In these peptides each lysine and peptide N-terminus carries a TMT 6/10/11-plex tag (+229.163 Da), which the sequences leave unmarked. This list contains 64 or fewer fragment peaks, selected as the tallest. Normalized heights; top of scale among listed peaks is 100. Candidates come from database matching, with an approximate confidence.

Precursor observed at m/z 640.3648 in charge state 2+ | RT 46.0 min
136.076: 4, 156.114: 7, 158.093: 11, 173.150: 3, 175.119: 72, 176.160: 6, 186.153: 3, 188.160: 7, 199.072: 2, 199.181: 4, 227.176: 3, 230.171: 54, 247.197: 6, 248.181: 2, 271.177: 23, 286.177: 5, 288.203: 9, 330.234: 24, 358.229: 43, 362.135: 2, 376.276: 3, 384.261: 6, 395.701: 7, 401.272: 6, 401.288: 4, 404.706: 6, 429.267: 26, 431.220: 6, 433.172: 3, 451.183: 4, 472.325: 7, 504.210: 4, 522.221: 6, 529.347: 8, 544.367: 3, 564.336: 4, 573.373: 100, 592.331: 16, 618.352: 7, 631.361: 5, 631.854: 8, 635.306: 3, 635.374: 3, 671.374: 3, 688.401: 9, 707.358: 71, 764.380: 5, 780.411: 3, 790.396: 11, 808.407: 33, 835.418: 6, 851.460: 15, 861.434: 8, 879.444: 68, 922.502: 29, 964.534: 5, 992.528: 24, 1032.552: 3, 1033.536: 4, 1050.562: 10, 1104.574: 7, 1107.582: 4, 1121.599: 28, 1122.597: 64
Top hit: QAYDTAILR - 99%
Modifications: only the fixed ones
Monoisotopic mass: 1278.7135 Da
Error: +1.2 ppm
Cleavages seen: 8 of 8
Protein match: Probable 2-oxoadipate dehydrogenase complex component E1 homolog (Oadh, Q9VA02)
Protein's organism: Drosophila melanogaster
Assignments:
573.373 → y(5)
175.119 → y(1)
707.358 → b(4)
879.444 → b(6)
230.171 → intact tag
358.229 → b(1)
808.407 → b(5)
922.502 → y(8)
429.267 → b(2)
330.234 → a(1)
992.528 → b(7)
271.177 → y(2)-NH3
592.331 → b(3)
851.460 → y(7)
790.396 → b(5)-H2O
158.093 → y(1)-NH3
288.203 → y(2)
688.401 → y(6)
631.854 → precursor-NH3²⁺
861.434 → b(6)-H2O
472.325 → y(4)
384.261 → y(3)-NH3
401.272 → a(2)
286.177 → int(TAI)
631.361 → precursor-H2O²⁺
964.534 → a(7)
564.336 → a(3)
451.183 → int(AYDT)
199.181 → int(IL-CO)
401.288 → y(3)
136.076 → immonium Y
227.176 → int(IL)
780.411 → a(5)
671.374 → y(6)-NH3

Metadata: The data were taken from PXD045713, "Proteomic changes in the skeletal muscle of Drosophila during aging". organism=Drosophila melanogaster. Experimental condition: run type: fraction series; strain: w1118; material: thorax (skeletal muscle), male; mixed conditions: age 1 week and 8 weeks; fraction: 14. Proteins were proteolysed with trypsin. Spectra were recorded on Orbitrap Fusion using HCD fragmentation.